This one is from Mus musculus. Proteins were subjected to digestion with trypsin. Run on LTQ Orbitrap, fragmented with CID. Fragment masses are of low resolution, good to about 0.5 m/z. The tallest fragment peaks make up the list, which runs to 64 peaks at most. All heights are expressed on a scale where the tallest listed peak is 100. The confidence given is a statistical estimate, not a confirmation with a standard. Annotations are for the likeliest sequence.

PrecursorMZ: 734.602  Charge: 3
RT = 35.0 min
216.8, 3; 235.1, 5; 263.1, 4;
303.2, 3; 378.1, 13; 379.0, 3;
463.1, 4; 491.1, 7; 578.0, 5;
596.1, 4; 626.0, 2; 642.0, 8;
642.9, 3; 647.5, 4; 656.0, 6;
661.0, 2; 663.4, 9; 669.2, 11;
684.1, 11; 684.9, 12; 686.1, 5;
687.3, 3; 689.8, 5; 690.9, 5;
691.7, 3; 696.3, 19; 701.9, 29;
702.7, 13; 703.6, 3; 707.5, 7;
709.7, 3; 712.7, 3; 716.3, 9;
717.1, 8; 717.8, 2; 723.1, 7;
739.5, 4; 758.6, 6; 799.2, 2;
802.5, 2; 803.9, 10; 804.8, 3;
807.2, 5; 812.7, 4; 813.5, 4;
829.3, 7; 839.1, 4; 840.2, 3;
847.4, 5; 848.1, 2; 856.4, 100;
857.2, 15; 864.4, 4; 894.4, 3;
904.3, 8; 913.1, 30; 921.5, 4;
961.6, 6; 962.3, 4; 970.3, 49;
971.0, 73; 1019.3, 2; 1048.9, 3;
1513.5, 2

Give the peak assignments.
  303.2 y2
  684.1 y10++
  856.4 y13++
  913.1 y14++
  970.3 y15++
  696.3 y16+++
  263.1 b2
  378.1 b3
  491.1 b4
  1513.5 b12
  803.9 y12-H2O++
  921.5 y15-H3PO4++
  235.1 a2
  904.3 y14-NH3++ or y14-H2O++
  701.9 p-H3PO4+++
  379.0 b3 13C

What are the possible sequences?
DFDISEQNDS(+79.97)S(+79.97)DEEKQR (prob. 0.95)

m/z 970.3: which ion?
The signal at m/z 970.3 is annotated y15++: the last 15 residues (DISEQNDSSDEEKQR), charge 2+.

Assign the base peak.
It is y13++ at m/z 856.4: the last 13 residues (SEQNDSSDEEKQR), charge 2+.